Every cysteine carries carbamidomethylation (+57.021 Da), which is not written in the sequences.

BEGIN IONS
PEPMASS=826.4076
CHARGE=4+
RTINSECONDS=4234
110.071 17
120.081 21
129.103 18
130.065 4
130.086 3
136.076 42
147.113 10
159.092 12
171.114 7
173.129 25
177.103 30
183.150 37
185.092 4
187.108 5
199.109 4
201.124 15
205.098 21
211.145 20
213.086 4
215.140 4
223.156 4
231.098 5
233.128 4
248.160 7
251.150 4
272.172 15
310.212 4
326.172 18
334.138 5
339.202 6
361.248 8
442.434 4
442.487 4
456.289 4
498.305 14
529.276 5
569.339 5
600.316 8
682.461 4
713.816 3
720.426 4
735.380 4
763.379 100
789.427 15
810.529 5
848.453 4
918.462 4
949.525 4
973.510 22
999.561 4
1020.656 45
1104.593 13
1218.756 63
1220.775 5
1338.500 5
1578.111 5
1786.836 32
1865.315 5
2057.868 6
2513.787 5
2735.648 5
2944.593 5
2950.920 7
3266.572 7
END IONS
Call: KWVDAYPIVSIEDPLDQNDWEGYAHITK
Certainty: high, 90%
PTMs: none
Elemental formula: C152H220N36O47
Precursor mass error: +2.5 ppm
Cleavages seen: 12 of 27
Source protein: Enolase (eno, A0AAE6M6D2)
Position in protein: 278-305
Stretches of unproven order: K1-D4, P7-I8, V9-D13, P14-W20, G22-Y23
Peak labels:
y1 147.113
y2 248.160
y3 361.248
y4 498.305
y5 569.339
y7 789.427
y8 918.462
y15 1786.836
b4 529.276
b5 600.316
b6 763.379
b8 973.510
y1-H2O 129.103
y1-NH3 130.086
a6 735.380
int(PIV) 310.212
int(DPL) 326.172
Imm-H 110.071
Imm-Y 136.076
Imm-W 159.092
Probably co-isolated: GFETPTPIQILAIPR (2+, m/z 826.98): b2 205.098, y2 272.172, b3 334.138, y6 682.461, y9 1020.656, y11 1218.756

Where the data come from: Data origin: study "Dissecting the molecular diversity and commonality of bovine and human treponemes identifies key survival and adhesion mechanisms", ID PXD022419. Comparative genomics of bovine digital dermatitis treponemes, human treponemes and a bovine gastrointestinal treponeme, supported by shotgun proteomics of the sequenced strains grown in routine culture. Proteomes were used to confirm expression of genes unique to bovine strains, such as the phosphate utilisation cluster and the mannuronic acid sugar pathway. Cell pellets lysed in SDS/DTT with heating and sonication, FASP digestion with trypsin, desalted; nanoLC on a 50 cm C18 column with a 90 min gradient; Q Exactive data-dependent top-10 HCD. Conditions of this sample: material: cell pellet. Protease: trypsin. The mass spectrometer used for acquisition was Q Exactive.